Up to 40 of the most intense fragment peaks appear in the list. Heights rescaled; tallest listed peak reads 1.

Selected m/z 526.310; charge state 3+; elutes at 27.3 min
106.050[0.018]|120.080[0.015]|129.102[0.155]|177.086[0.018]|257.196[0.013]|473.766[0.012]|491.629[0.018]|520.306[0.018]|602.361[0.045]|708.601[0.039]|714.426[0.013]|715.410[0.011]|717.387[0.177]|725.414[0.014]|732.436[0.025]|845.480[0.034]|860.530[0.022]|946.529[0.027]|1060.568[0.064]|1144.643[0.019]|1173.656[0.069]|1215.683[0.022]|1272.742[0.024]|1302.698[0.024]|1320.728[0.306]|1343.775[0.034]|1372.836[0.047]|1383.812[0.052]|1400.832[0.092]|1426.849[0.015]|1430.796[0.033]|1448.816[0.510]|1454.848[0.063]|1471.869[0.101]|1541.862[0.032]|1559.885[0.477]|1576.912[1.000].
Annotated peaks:
* 106.050 = y1
* 120.080 = Imm-F
* 129.102 = b2++
* 177.086 = y2
* 257.196 = b2
* 473.766 = y9++
* 520.306 = p-H2O+++
* 602.361 = y6
* 714.426 = b6-H2O
* 715.410 = b6-NH3
* 717.387 = y7
* 732.436 = b6
* 845.480 = y8
* 860.530 = b7
* 946.529 = y9
* 1060.568 = y10
* 1173.656 = y11
* 1320.728 = y12
* 1372.836 = a12
* 1383.812 = b12-NH3
* 1400.832 = b12
* 1430.796 = y13-H2O
* 1448.816 = y13
* 1454.848 = b13-NH3
* 1471.869 = b13
* 1576.912 = p
Rank 1: KKFLNTKDGRLVAS, probability 99%
Elemental formula: C70H121N21O20
Theoretical neutral mass: 1575.9097 Da
Matched intensity: 80%
Bonds covered: 10 of 13
Protein: Centrosomal protein 43 (CEP43, Q2YDD1)
Residues: 63-76
Taxon: Bos taurus
Observed mass: 1575.908 Da

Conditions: Material from Bos taurus was analysed. No protease was used to prepare these peptides.